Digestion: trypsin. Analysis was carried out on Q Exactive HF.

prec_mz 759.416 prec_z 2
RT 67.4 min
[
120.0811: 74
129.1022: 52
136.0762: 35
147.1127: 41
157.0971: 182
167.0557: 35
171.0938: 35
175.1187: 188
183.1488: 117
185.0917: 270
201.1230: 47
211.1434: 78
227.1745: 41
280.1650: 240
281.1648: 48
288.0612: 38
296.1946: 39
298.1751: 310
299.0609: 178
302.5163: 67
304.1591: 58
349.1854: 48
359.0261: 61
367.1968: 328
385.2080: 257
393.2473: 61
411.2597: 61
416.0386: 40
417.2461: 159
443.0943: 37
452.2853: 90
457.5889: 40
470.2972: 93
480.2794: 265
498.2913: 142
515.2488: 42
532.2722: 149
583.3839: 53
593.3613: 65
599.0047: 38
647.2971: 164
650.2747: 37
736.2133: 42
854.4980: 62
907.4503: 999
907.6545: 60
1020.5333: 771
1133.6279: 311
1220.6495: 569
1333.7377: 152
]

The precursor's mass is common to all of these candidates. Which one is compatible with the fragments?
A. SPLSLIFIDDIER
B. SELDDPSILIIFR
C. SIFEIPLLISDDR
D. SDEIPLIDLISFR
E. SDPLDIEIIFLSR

The answer is SPLSLIFIDDIER, option A. Ion types: b and y; matched: 14 for A, 1 for B, 2 for C, 1 for D and 1 for E.

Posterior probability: 0.99
Assigned peaks: 907.4503 y7, 1020.5333 y8, 1220.6495 y10, 367.1968 b4-18, 1133.6279 y9, 298.1751 b3, 185.0917 b2, 480.2794 b5-18, 385.2080 b4, 280.1650 b3-18, 175.1187 y1, 157.0971 a2, 647.2971 y5, 417.2461 y3, 1333.7377 y11, 532.2722 y4, 498.2913 b5, 183.1488 internal PL-28, 470.2972 a5, 211.1434 internal PL, 120.0811 Imm-F, 593.3613 b6-18, 411.2597 internal PLSL, 304.1591 y2, 201.1230 internal LS, 515.2488 y4-17, 227.1745 internal LI